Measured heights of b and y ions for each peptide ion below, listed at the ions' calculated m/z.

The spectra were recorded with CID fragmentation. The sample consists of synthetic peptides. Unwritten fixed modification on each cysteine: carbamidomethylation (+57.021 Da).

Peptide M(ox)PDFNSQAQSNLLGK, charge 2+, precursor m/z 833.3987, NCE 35
    245.095=3 [b2]
    317.218=28 [y3]
    360.122=9 [b3]
    380.222=1 [y7(2+)]
    430.302=13 [y4]
    507.191=28 [b4]
    523.285=1 [y10(2+)]
    544.345=23 [y5]
    621.234=22 [b5]
    631.377=75 [y6]
    653.841=7 [y12(2+)]
    708.266=7 [b6]
    711.355=13 [y13(2+)]
    759.436=100 [y7]
    759.881=100 [y14(2+)]
    836.324=2 [b7]
    907.361=16 [b8]
    958.532=30 [y9]
    1035.420=22 [b9]
    1045.564=75 [y10]
    1122.452=7 [b10]
    1159.607=79 [y11]
    1236.495=7 [b11]
    1306.675=62 [y12]
    1349.579=19 [b12]
    1421.702=19 [y13]
    1462.663=31 [b13]
    1518.755=6 [y14]
    1519.685=8 [b14]

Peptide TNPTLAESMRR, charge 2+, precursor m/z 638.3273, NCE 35
    216.098=6 [b2]
    313.151=1 [b3]
    331.220=1 [y2]
    339.671=1 [y5(2+)]
    375.190=2 [y6(2+)]
    414.198=2 [b4]
    431.732=3 [y7(2+)]
    462.261=2 [y3]
    482.256=2 [y8(2+)]
    527.282=2 [b5]
    530.782=100 [y9(2+)]
    549.293=25 [y4]
    551.271=2 [b10(2+)]
    587.803=12 [y10(2+)]
    598.320=4 [b6]
    678.335=5 [y5]
    727.362=3 [b7]
    749.372=14 [y6]
    814.394=1 [b8]
    862.456=6 [y7]
    945.435=1 [b9]
    963.504=3 [y8]
    1060.557=7 [y9]
    1101.536=23 [b10]
    1174.600=1 [y10]

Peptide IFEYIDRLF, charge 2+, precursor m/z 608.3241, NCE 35
    261.160=44 [b2]
    279.170=15 [y2]
    332.195=1 [y5(2+)]
    390.202=28 [b3]
    413.727=1 [y6(2+)]
    435.271=13 [y3]
    469.243=27 [b7(2+)]
    478.248=4 [y7(2+)]
    525.785=48 [b8(2+)]
    550.298=64 [y4]
    551.782=22 [y8(2+)]
    553.266=29 [b4]
    663.382=54 [y5]
    666.350=20 [b5]
    781.377=6 [b6]
    826.446=74 [y6]
    937.478=60 [b7]
    955.488=100 [y7]
    1050.562=57 [b8]
    1102.557=7 [y8]

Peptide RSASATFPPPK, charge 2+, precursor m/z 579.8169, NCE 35
    237.127=1 [b5(2+)]
    244.140=15 [b2]
    244.166=15 [y2]
    287.651=1 [b6(2+)]
    293.173=1 [y5(2+)]
    315.178=1 [b3]
    341.218=30 [y3]
    361.185=2 [b7(2+)]
    402.210=1 [b4]
    409.711=11 [b8(2+)]
    422.732=1 [y8(2+)]
    438.271=74 [y4]
    458.238=7 [b9(2+)]
    458.250=7 [y9(2+)]
    473.247=2 [b5]
    501.766=1 [y10(2+)]
    506.764=3 [b10(2+)]
    574.294=4 [b6]
    585.340=1 [y5]
    686.387=1 [y6]
    721.363=100 [b7]
    757.424=1 [y7]
    818.416=21 [b8]
    844.456=1 [y8]
    915.468=7 [b9]
    915.493=7 [y9]
    1002.525=2 [y10]
    1012.521=1 [b10]

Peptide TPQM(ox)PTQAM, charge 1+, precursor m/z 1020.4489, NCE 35
    327.166=11 [b3]
    349.154=1 [y3]
    450.202=2 [y4]
    474.202=70 [b4]
    547.254=100 [y5]
    571.254=5 [b5]
    672.302=13 [b6]
    694.290=34 [y6]
    800.361=45 [b7]
    822.348=45 [y7]
    871.398=63 [b8]
    919.401=19 [y8]

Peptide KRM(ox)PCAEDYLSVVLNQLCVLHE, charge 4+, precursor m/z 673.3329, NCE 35
    249.140=2 [y4(2+)]
    254.125=1 [b6(3+)]
    265.149=1 [b4(2+)]
    285.119=26 [y2]
    285.203=26 [b2]
    297.139=1 [b7(3+)]
    329.155=2 [y5(2+)]
    345.165=1 [b5(2+)]
    385.697=4 [y6(2+)]
    398.203=16 [y3]
    427.530=2 [b10(3+)]
    432.239=2 [b3]
    445.205=3 [b7(2+)]
    449.726=2 [y7(2+)]
    456.541=2 [b11(3+)]
    489.564=6 [b12(3+)]
    497.272=18 [y4]
    502.718=4 [b8(2+)]
    506.748=13 [y8(2+)]
    560.281=25 [b14(3+)]
    563.290=13 [y9(2+)]
    584.250=3 [b9(2+)]
    598.296=12 [b15(3+)]
    612.824=5 [y10(2+)]
    657.302=66 [y5]
    662.358=6 [y11(2+)]
    678.676=2 [b17(3+)]
    684.308=8 [b11(2+)]
    689.322=2 [b5]
    705.874=2 [y12(2+)]
    732.020=7 [b18(3+)]
    733.842=53 [b12(2+)]
    760.359=2 [b6]
    765.043=10 [b19(3+)]
    770.387=36 [y6]
    783.376=100 [b13(2+)]
    802.737=73 [b20(3+)]
    839.918=47 [b14(2+)]
    843.948=4 [y14(2+)]
    848.424=30 [b21(3+)]
    854.743=6 [y21(3+)]
    889.402=4 [b7]
    898.445=14 [y7]
    901.461=6 [y15(2+)]
    960.969=46 [b16(2+)]
    1001.501=1 [y17(2+)]
    1004.429=1 [b8]
    1012.488=19 [y8]
    1017.511=8 [b17(2+)]
    1081.516=1 [y18(2+)]
    1097.526=4 [b18(2+)]
    1125.572=3 [y9]
    1147.061=11 [b19(2+)]
    1203.561=1 [y20(2+)]
    1203.603=1 [b20(2+)]
    1224.641=1 [y10]
    1280.576=1 [b10]
    1281.611=1 [y21(2+)]
    1410.741=1 [y12]

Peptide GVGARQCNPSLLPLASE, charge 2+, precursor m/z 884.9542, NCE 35
    285.156=1 [b4]
    306.130=1 [y3]
    419.214=1 [y4]
    422.198=1 [b8(2+)]
    441.257=1 [b5]
    514.241=1 [b10(2+)]
    516.266=62 [y5]
    569.315=1 [b6]
    570.783=1 [b11(2+)]
    627.325=5 [b12(2+)]
    629.350=32 [y6]
    675.851=5 [b13(2+)]
    729.346=4 [b7]
    732.393=13 [b14(2+)]
    742.435=2 [y7]
    742.880=2 [y13(2+)]
    767.912=33 [b15(2+)]
    778.398=1 [y14(2+)]
    806.909=4 [y15(2+)]
    811.428=19 [b16(2+)]
    829.467=1 [y8]
    843.389=15 [b8]
    856.443=1 [y16(2+)]
    926.519=12 [y9]
    940.442=1 [b9]
    1027.474=3 [b10]
    1040.562=2 [y10]
    1140.558=37 [b11]
    1200.593=1 [y11]
    1253.642=100 [b12]
    1328.651=1 [y12]
    1350.695=1 [b13]
    1463.779=1 [b14]
    1484.753=1 [y13]
    1534.816=1 [b15]
    1621.848=1 [b16]

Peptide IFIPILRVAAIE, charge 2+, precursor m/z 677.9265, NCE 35
    261.145=29 [y2]
    261.160=29 [b2]
    332.182=5 [y3]
    374.244=16 [b3]
    386.240=1 [y7(2+)]
    403.219=1 [y4]
    427.287=1 [b7(2+)]
    471.297=1 [b4]
    491.308=20 [y9(2+)]
    502.287=1 [y5]
    512.339=1 [b9(2+)]
    547.850=70 [y10(2+)]
    547.858=70 [b10(2+)]
    584.381=2 [b5]
    604.400=54 [b11(2+)]
    621.384=1 [y11(2+)]
    658.388=3 [y6]
    697.465=3 [b6]
    771.472=4 [y7]
    853.566=3 [b7]
    884.556=2 [y8]
    952.634=4 [b8]
    981.609=100 [y9]
    1023.671=24 [b9]
    1094.693=32 [y10]
    1094.708=32 [b10]
    1207.792=3 [b11]
    1241.762=1 [y11]

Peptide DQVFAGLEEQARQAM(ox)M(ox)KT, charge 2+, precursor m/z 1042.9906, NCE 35
    343.161=3 [b3]
    395.196=3 [y3]
    490.230=4 [b4]
    542.231=5 [y4]
    561.267=7 [b5]
    613.268=4 [y5]
    613.287=4 [y10(2+)]
    618.288=4 [b6]
    731.372=9 [b7]
    734.350=4 [y12(2+)]
    736.860=2 [b13(2+)]
    741.327=4 [y6]
    762.861=4 [y13(2+)]
    772.379=2 [b14(2+)]
    798.379=10 [y14(2+)]
    845.896=9 [b15(2+)]
    860.415=9 [b8]
    871.914=9 [y15(2+)]
    897.428=9 [y7]
    919.414=12 [b16(2+)]
    921.448=17 [y16(2+)]
    968.465=14 [y8]
    983.461=25 [b17(2+)]
    985.477=100 [y17(2+)]
    989.457=8 [b9]
    1096.524=7 [y9]
    1117.516=4 [b10]
    1188.553=6 [b11]
    1225.566=12 [y10]
    1344.654=15 [b12]
    1354.609=11 [y11]
    1467.693=3 [y12]
    1472.713=9 [b13]
    1524.714=11 [y13]
    1543.750=22 [b14]
    1595.752=6 [y14]
    1690.785=7 [b15]
    1742.820=2 [y15]
    1837.821=2 [b16]

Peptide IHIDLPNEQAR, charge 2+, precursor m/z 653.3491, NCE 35
    246.156=1 [y2]
    251.150=51 [b2]
    364.234=34 [b3]
    374.215=3 [y3]
    402.224=1 [b7(2+)]
    414.222=1 [y7(2+)]
    466.745=1 [b8(2+)]
    471.736=1 [y8(2+)]
    479.261=22 [b4]
    503.257=1 [y4]
    528.278=1 [y9(2+)]
    530.775=1 [b9(2+)]
    566.293=1 [b10(2+)]
    592.345=42 [b5]
    596.807=48 [y10(2+)]
    617.300=2 [y5]
    689.398=1 [b6]
    714.353=75 [y6]
    803.441=1 [b7]
    827.437=32 [y7]
    932.484=2 [b8]
    942.464=70 [y8]
    1055.548=100 [y9]
    1060.542=2 [b9]
    1131.579=2 [b10]
    1192.607=1 [y10]

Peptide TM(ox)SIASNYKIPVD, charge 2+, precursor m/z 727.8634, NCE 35
    233.113=1 [y2]
    249.090=2 [b2]
    330.166=41 [y3]
    336.122=1 [b3]
    443.250=4 [y4]
    449.206=2 [b4]
    468.245=1 [y8(2+)]
    506.742=1 [b9(2+)]
    520.244=2 [b5]
    560.306=1 [y10(2+)]
    563.284=2 [b10(2+)]
    571.345=7 [y5]
    607.276=1 [b6]
    611.810=6 [b11(2+)]
    661.345=36 [b12(2+)]
    677.340=3 [y12(2+)]
    721.319=1 [b7]
    734.408=1 [y6]
    848.451=3 [y7]
    884.382=3 [b8]
    935.483=9 [y8]
    1006.520=11 [y9]
    1012.477=7 [b9]
    1119.604=2 [y10]
    1125.561=100 [b10]
    1206.636=6 [y11]
    1222.614=1 [b11]
    1321.682=1 [b12]